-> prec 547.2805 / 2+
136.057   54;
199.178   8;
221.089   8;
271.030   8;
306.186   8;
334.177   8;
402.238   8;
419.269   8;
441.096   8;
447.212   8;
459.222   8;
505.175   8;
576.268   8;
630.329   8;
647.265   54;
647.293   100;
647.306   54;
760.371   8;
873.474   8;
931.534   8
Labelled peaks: 221.089 = b2 | 306.186 = a3 | 334.177 = b3 | 447.212 = y4 | 576.268 = y5 | 647.306 = y6 | 760.371 = y7 | 873.474 = y8
Interpretation: YGLLAEGQDK
ID confidence: 99%
Modified residues: none
Monoisotopic mass: 1092.5451 Da
From protein: 30S ribosomal protein S4, chloroplastic (QYE76_002217, A0AAD8VY28)
Protein's organism: Lolium multiflorum
Neutral mass: 1092.546 Da

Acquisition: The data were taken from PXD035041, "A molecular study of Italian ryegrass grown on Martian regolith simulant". The sample derives from Lolium multiflorum. Sample conditions: material: root. Cleavage enzyme: trypsin. The measurements were made on TripleTOF 6600.